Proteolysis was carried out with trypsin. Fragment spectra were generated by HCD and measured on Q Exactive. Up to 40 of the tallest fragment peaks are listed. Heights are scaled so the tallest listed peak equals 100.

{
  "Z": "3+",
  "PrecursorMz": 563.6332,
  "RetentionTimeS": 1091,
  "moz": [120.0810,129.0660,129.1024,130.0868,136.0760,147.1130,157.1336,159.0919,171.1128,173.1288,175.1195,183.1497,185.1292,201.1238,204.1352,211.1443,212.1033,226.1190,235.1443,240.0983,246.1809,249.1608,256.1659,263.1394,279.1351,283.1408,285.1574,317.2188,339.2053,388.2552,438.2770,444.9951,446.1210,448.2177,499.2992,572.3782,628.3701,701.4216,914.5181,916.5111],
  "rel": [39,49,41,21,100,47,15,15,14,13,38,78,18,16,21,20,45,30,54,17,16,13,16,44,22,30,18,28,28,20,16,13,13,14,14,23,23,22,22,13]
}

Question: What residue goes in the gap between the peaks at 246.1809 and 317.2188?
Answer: Measured gap 71.0379 versus residue mass 71.0371: a match to alanine (A).

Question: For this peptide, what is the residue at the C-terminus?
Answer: It is lysine (K).

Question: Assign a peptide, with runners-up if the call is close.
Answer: YVVPNAESGAEALAAVK [secure, 99%]

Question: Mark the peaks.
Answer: y1-H2O at 129.1024, y1-NH3 at 130.0868, Y immonium at 136.0760, y1 at 147.1130, a2 at 235.1443, y2 at 246.1809, internal ALA at 256.1659, b2 at 263.1394, internal PNA at 283.1408, y3 at 317.2188, y4 at 388.2552, y6 at 572.3782, y7 at 701.4216, y10 at 916.5111